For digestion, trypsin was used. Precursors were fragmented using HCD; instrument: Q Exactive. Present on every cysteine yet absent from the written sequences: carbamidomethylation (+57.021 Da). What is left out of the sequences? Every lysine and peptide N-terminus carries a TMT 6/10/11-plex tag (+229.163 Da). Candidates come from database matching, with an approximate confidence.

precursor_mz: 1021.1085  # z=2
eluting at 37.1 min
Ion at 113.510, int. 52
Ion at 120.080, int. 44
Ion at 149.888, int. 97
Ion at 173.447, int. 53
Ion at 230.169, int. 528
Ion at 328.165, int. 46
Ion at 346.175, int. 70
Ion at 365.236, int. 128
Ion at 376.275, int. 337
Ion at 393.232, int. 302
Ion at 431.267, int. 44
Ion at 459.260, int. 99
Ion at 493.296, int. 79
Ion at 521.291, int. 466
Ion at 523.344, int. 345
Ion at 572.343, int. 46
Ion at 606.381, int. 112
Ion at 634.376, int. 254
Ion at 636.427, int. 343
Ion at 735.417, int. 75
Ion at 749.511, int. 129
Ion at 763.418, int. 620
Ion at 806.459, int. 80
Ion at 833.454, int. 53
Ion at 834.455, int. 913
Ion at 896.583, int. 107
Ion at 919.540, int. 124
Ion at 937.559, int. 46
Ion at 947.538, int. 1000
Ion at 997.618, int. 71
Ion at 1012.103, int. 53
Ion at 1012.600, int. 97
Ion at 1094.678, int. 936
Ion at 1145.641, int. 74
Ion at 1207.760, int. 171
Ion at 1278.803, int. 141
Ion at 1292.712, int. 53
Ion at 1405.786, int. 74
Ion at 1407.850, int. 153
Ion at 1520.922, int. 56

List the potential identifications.
YQIEALPTFILFK
Match probability: 99%

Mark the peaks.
{"947.538": "b6", "1094.678": "y7", "834.455": "b5", "763.418": "b4", "230.169": "intact tag", "521.291": "b2", "523.344": "y2", "636.427": "y3", "376.275": "y1", "393.232": "b1", "634.376": "b3", "1207.760": "y8", "1407.850": "y10", "1278.803": "y9", "749.511": "y4", "365.236": "a1", "919.540": "a6", "606.381": "a3", "896.583": "y5", "459.260": "LPTF internal", "1012.600": "p-NH3++", "806.459": "a5", "493.296": "a2", "735.417": "a4", "1145.641": "b8", "1405.786": "b10", "997.618": "y6", "346.175": "PTF internal", "1520.922": "y11", "1292.712": "b9", "1012.103": "p-H2O++", "328.165": "PTF-H2O internal", "572.343": "PTFIL internal", "120.080": "Imm-F"}

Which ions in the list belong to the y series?
y1, y2, y3, y4, y5, y6, y7, y8, y9, y10 and y11.